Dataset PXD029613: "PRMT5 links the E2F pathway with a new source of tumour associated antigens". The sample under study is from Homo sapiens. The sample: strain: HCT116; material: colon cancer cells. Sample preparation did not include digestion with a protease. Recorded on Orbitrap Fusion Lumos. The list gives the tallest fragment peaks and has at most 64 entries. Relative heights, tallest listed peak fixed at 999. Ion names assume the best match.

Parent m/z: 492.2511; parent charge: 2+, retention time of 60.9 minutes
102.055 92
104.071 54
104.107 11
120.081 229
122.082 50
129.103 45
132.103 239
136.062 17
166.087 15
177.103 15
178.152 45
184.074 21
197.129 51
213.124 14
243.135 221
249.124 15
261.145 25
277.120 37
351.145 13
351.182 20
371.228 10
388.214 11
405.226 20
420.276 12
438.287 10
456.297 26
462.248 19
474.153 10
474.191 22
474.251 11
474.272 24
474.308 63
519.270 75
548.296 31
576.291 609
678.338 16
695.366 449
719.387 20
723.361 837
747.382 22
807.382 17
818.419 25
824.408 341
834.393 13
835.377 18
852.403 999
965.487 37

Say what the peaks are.
132.103 -> y1, 261.145 -> y2, 405.226 -> b3, 462.248 -> b4, 519.270 -> b5, 576.291 -> b6, 723.361 -> b7, 852.403 -> b8, 243.135 -> y2-H2O, 834.393 -> b8-H2O, 835.377 -> b8-NH3, 548.296 -> a6, 695.366 -> a7, 824.408 -> a8, 249.124 -> int. TF, 277.120 -> int. FE, 102.055 -> E immonium, 120.081 -> F immonium

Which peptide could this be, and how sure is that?
RTFGGGFEL, probability 0.99

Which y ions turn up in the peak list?
y1 and y2.

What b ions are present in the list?
b3, b4, b5, b6, b7 and b8.

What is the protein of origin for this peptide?
L-fucose kinase (FCSK, Q8N0W3), residues 820 to 828.